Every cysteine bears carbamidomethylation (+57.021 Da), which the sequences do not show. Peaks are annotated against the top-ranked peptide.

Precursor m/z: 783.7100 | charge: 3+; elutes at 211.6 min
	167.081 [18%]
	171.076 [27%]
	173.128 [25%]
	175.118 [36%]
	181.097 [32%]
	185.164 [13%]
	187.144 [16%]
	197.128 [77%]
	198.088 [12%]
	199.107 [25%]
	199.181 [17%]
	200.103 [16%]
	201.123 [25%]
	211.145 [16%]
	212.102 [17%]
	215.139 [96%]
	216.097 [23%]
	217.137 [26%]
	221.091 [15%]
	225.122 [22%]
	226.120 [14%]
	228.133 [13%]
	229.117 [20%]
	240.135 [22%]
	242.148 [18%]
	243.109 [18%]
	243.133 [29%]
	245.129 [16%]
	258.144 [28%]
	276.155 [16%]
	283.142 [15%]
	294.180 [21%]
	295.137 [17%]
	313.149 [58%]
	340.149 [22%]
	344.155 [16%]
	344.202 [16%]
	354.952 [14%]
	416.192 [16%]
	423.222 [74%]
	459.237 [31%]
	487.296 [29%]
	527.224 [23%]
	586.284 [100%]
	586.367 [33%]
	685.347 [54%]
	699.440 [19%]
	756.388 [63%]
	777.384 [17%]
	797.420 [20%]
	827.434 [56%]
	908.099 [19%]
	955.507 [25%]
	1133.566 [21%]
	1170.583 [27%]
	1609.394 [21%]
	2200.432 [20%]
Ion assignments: 215.14 [a2], 225.12 [b2-H2O], 242.15 [int AAV], 243.13 [b2], 258.14 [y2-H2O], 276.16 [y2], 295.14 [int PTN-H2O], 313.15 [int PTN], 340.15 [b3-H2O], 344.16 [int TNQ], 423.22 [y3], 586.28 [y4], 685.35 [y5], 756.39 [y6], 777.38 [precursor-H2O+++], 827.43 [y7], 955.51 [y8], 1170.58 [y10]
Plausible peptides:
#1 ELDPTNMTYITNQAAVYFEK selected as M+1 (90%)
Mods: none | Formula: C105H158N24O35S | Calculated mass: 2347.1042 Da | Explained intensity: 46% | Bond coverage: 9 of 19 | From protein: Stress-induced-phosphoprotein 1 (STIP1, P31948) | Species: Homo sapiens | Residues whose order the peaks leave open: E1-L2, D3-I10, T11-N12, E19-K20

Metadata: Organism(s): Homo sapiens. The digesting enzyme was trypsin. Note that fragmentation was by HCD.